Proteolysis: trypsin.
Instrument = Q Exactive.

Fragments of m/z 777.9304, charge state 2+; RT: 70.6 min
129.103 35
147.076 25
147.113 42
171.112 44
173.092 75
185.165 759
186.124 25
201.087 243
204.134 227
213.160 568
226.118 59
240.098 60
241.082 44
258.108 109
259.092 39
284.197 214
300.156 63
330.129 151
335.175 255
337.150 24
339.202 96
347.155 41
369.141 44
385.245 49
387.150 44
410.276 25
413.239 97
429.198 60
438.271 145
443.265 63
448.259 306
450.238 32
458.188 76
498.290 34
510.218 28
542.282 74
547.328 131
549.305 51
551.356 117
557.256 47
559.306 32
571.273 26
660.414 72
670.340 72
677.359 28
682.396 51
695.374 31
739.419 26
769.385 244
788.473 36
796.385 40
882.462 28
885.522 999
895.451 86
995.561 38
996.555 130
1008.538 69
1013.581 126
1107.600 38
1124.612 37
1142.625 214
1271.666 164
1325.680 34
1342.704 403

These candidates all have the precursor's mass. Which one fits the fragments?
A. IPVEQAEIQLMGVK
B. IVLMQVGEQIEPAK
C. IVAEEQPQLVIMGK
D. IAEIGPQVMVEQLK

C, peptide IVAEEQPQLVIMGK. Ion matches (b and y): 4 for A, 3 for B, 21 for C and 1 for D.

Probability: 99%
Annotated peaks: 885.522 = y8+; 185.165 = a2+; 213.160 = b2+; 1342.704 = y12+; 448.259 = y4+; 335.175 = y3+; 201.087 = internal AE; 204.134 = y2+; 284.197 = b3+; 1142.625 = y10+; 1271.666 = y11+; 330.129 = internal AEE; 438.271 = internal PQLV; 547.328 = y5+; 996.555 = y9-NH3+; 1013.581 = y9+; 551.356 = internal PQLVI; 258.108 = internal EQ; 413.239 = b4+; 339.202 = internal PQL; 895.451 = b8+; 458.188 = internal AEEQ; 173.092 = internal AE-CO; 542.282 = b5+; 670.340 = b6+; 660.414 = y6+; 1008.538 = b9+; 300.156 = internal VAE; 443.265 = y8++; 240.098 = internal EQ-H2O; 429.198 = internal VAEE; 226.118 = internal QP; 682.396 = internal PQLVIM; 385.245 = a4+; 171.112 = internal VA; 241.082 = internal EE-H2O; 369.141 = internal EEQ-H2O; 387.150 = internal EEQ; 147.113 = y1+; 259.092 = internal EE; 1107.600 = b10+; 1124.612 = y10-H2O+; 788.473 = y7+; 129.103 = y1-H2O+; 1325.680 = y12-NH3+; 186.124 = y2-H2O+